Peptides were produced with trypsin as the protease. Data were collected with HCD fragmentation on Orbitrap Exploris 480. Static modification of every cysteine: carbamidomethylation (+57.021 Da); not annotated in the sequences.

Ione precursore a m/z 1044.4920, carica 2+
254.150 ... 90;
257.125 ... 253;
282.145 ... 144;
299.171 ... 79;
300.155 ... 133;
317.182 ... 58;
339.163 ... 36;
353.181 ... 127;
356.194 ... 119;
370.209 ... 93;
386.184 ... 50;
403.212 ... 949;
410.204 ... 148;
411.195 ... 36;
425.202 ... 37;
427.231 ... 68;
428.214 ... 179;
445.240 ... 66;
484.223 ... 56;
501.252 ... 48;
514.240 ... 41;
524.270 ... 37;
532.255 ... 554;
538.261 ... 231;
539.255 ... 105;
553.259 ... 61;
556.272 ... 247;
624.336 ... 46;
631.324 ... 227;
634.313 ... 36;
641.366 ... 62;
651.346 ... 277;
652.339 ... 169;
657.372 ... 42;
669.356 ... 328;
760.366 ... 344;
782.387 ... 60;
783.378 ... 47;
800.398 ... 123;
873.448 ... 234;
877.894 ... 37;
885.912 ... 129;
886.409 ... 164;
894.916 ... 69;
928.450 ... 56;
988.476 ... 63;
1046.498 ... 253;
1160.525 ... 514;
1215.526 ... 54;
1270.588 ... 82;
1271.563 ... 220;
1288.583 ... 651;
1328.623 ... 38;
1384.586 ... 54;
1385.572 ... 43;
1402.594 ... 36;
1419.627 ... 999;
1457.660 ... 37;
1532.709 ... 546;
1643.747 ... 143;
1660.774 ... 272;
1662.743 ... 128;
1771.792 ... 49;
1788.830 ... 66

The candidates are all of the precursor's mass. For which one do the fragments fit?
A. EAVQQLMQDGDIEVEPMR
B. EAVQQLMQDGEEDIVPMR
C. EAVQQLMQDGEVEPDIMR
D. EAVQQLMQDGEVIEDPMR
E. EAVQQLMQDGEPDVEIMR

Answer: A, EAVQQLMQDGDIEVEPMR. Count of matched b and y ions: 22 for A, 15 for B, 18 for C, 17 for D and 14 for E.

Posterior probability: 99%
Ion assignments: {"y3 +PMR": 403.21, "y4 +E": 532.26, "y5 +V": 631.32, "y6 +E": 760.37, "y7 +I": 873.45, "y8 +D": 988.48, "y10 +DG": 1160.53, "y11 +Q": 1288.58, "y12 +M": 1419.63, "y13 +L": 1532.71, "y14 +Q": 1660.77, "y15 +Q": 1788.83, "y15++": 894.92, "b3 +EAV": 300.16, "b4 +Q": 428.21, "b5 +Q": 556.27, "b6 +L": 669.36, "b7 +M": 800.40, "b8 +Q": 928.45, "b11 +DGD": 1215.53, "b12 +I": 1328.62, "b13 +E": 1457.66, "y3-NH3": 386.18, "y4-H2O": 514.24, "y11-NH3": 1271.56, "y12-NH3": 1402.59, "y14-NH3": 1643.75, "y15-NH3": 1771.79, "y15-H2O++": 885.91, "y15-NH3++": 886.41, "b3-H2O": 282.15, "b4-H2O": 410.20, "b5-H2O": 538.26, "b6-H2O": 651.35, "b7-H2O": 782.39, "b7-NH3": 783.38, "a6": 641.37, "internal QQ": 257.13, "internal AVQ": 299.17, "internal VQQ": 356.19, "internal QQL": 370.21, "internal AVQQ": 427.23, "internal QQLM": 501.25}